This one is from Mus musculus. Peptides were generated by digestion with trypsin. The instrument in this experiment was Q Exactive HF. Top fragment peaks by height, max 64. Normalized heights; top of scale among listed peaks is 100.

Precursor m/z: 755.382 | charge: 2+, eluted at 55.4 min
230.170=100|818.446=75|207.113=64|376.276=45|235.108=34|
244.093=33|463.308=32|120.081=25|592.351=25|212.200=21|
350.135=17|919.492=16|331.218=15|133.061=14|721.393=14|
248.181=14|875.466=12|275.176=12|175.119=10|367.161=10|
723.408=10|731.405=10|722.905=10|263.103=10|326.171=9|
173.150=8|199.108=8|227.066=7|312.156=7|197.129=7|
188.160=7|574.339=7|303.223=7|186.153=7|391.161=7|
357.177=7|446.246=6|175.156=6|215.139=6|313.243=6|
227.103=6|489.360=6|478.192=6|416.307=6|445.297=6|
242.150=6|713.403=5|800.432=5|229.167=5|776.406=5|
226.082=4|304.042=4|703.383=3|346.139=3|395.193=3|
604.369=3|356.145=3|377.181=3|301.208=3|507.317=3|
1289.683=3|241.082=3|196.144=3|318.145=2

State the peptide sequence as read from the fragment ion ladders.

The precursor at m/z 755.382, charge 2+, has a neutral mass of 1508.749 Da.

y ladder from the C-terminus, baseline water + proton = 19.018:
y1 376.276: +357.258 = K(+229.16)
y2 463.308: +87.032 = S
y3 592.351: +129.043 = E
y4 721.393: +129.042 = E
y5 818.446: +97.053 = P
y6 919.492: +101.046 = T
Intact peptide (MH+) less the final y ion: 590.26 = a stretch of undetermined residues

Here is the b series, read from the N-terminus and starting from a proton (1.007):
b2 235.108: +234.101 = possibly A + Y, or F + S, or H + P
b3 350.135: +115.027 = D
b4 478.192: +128.057 = Q

Across the two ladders, b 478.192 to the complement of y 919.492: 113.08 = L/I

What the steps support is <234.101>DQLTPEESK[+229.1629]; they leave the rest open. Each L may be isoleucine.

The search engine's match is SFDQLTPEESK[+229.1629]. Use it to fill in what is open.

SF weighs 234.100, for the gap of 234.101.
Calculated mass 1508.756 Da; observed 1508.749 Da.

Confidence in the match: firm, 99%
Labelled peaks: 230.17 = tag ion; 818.45 = y5; 207.11 = a2; 376.28 = y1; 235.11 = b2; 244.09 = internal DQ; 463.31 = y2; 120.08 = immonium F; 592.35 = y3; 350.14 = b3; 919.49 = y6; 721.39 = y4; 263.10 = internal FD; 199.11 = internal TP; 197.13 = internal LT-H2O; 574.34 = y3-H2O; 391.16 = internal FDQ; 357.18 = internal DQL; 215.14 = internal LT; 227.10 = internal PE; 478.19 = b4; 445.30 = y2-H2O; 242.15 = internal QL; 800.43 = y5-H2O; 703.38 = y4-H2O; 356.15 = internal PEE